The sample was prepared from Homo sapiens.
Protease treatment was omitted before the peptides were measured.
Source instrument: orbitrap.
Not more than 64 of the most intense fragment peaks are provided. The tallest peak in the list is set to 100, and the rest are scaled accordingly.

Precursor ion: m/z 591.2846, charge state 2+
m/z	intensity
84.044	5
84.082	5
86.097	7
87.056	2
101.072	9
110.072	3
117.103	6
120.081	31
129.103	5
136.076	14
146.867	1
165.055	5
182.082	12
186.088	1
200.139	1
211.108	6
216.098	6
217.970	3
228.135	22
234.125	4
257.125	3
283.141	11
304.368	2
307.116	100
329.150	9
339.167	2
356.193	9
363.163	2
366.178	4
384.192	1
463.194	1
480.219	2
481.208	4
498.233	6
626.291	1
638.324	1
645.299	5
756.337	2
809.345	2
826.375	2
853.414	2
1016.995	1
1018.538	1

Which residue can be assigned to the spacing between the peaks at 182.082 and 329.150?
The gap is 147.068, which matches phenylalanine (F), residue mass 147.068.

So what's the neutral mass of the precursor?
It is 1180.555 Da, since (m/z − 1.00728) × 2 gives that value.

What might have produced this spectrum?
{"VQQPGQTNFY": "99%"}

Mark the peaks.
84.044: immonium Q-NH3; 87.056: immonium N; 101.072: immonium Q; 120.081: immonium F; 136.076: immonium Y; 182.082: y1; 200.139: a2; 211.108: b2-NH3; 228.135: b2; 283.141: internal-QPG; 329.150: y2; 339.167: b3-NH3; 356.193: b3; 498.233: internal-PGQTN; 638.324: b6; 645.299: internal-PGQTNF; 809.345: y7-NH3; 826.375: y7; 853.414: b8

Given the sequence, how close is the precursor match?
The calculated m/z comes out at 591.2829, for an error of +2.8 ppm.

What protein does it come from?
Protein PRRC2C (PRRC2C, Q9Y520), residues 2561 to 2570.